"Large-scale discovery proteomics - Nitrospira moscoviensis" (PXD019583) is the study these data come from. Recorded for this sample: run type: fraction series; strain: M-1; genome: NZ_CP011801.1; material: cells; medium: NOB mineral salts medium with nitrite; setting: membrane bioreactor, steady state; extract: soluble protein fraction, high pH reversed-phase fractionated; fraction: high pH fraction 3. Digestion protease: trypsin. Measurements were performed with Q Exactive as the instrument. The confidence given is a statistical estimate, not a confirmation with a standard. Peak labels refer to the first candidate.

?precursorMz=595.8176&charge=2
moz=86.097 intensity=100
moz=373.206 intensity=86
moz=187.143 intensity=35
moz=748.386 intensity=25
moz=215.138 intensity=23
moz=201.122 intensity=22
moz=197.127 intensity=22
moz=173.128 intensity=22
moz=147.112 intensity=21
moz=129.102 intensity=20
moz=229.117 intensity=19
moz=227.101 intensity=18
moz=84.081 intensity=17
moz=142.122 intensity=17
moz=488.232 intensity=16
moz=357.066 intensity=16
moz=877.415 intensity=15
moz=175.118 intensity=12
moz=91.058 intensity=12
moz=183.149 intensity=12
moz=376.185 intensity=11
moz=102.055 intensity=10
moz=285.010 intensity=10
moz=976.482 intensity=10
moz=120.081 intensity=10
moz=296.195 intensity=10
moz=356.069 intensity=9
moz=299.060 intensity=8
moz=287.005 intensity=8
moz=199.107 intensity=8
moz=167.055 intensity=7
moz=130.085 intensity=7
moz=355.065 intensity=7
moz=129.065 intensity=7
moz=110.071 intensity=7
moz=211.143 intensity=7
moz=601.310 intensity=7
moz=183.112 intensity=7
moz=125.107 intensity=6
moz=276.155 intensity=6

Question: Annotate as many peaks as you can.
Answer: y1 = 147.112, y2 = 276.155, y3 = 373.206, y4 = 488.232, y5 = 601.310, y6 = 748.386, y7 = 877.415, y8 = 976.482, b2 = 215.138, y1-H2O = 129.102, y1-NH3 = 130.085, b2-H2O = 197.127, b3-H2O = 296.195, a2 = 187.143, internal-TV-CO = 173.128, internal-TV-H2O = 183.112, internal-PE-CO = 199.107, internal-TV = 201.122, internal-PE = 227.101, internal-VE = 229.117, internal-VEF = 376.185, imm. K-NH3 = 84.081, imm. L/I = 86.097, imm. E = 102.055, imm. F = 120.081

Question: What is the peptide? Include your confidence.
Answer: LTVEFIDPEK
Estimated confidence: high, 99%